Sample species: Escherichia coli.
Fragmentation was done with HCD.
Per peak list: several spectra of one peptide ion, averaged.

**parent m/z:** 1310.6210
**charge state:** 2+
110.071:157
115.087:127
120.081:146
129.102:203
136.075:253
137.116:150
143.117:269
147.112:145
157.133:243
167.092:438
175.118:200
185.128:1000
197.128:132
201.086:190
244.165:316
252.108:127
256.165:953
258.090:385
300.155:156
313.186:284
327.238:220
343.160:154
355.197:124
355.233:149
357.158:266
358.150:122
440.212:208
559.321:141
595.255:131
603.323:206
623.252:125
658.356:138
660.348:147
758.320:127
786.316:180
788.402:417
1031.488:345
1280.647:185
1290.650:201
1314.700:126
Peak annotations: 147.112 = y1 +K, 603.323 = y4 +H[Carbamidomethyl]YV, 660.348 = y5 +G, 788.402 = y7 +GA, 1031.488 = y10 +GAD, 185.128 = b2 +IA, 256.165 = b3 +A, 355.233 = b4 +V, 129.102 = y1-H2O, 157.133 = a2, 327.238 = a4, 201.086 = int(AE), 252.108 = int(GH[Carbamidomethyl]), 258.090 = int(PC[Carbamidomethyl]), 300.155 = int(VAE), 313.186 = int(AAVA), 357.158 = int(PC[Carbamidomethyl]V), 358.150 = int(H[Carbamidomethyl]Y), 110.071 = Imm-H, 136.075 = Imm-Y
Top hit: IAAVAEDGEPC[Carbamidomethyl]VTYIGADGAGH[Carbamidomethyl]YVK
Certainty: strong
Monoisotopic mass: 2619.2275 Da; Matched intensity: 62%; Bonds covered: 8 of 24; Protein: 6-phosphogluconate dehydrogenase, decarboxylating (gnd, P00350); Organism: Escherichia coli; Order taken from the database: I1-A2, A5-I15, G16-D18, G19-A20, H22-V24